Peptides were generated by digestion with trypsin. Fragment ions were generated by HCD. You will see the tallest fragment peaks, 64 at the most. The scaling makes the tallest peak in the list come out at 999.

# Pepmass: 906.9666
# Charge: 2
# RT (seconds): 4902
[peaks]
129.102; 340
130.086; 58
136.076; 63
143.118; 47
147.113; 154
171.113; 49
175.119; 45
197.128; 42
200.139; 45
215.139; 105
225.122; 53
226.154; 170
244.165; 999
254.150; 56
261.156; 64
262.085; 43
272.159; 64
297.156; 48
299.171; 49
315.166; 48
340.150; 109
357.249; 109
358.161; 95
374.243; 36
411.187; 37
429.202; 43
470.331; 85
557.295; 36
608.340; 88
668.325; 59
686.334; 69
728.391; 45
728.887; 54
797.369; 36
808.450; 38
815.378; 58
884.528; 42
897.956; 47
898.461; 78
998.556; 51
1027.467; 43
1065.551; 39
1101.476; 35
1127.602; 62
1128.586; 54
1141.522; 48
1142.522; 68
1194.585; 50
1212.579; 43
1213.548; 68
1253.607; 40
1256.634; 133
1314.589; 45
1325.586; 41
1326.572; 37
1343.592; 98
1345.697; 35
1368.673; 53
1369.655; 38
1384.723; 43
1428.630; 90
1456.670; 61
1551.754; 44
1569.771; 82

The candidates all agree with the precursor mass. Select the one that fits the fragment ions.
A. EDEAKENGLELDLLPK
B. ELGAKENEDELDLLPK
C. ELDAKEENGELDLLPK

Pick C, ELDAKEENGELDLLPK.

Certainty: high
Peak annotations:
ion	m/z
y1	147.113
y2	244.165
y3	357.249
y4	470.331
y9	998.556
y10	1127.602
y11	1256.634
y12	1384.723
y13++	728.391
b3	358.161
b4	429.202
b5	557.295
b6	686.334
b7	815.378
b12	1343.592
b13	1456.670
b14	1569.771
y1-H2O	129.102
y1-NH3	130.086
y2-H2O	226.154
b2-H2O	225.122
b3-H2O	340.150
b4-H2O	411.187
b6-H2O	668.325
b7-H2O	797.369
b12-H2O	1325.586
b12-NH3	1326.572
b14-H2O	1551.754
a2	215.139
parent-H2O++	897.956
parent-NH3++	898.461
internal AK	200.139
internal DAK	315.166
y13++ isotope	728.887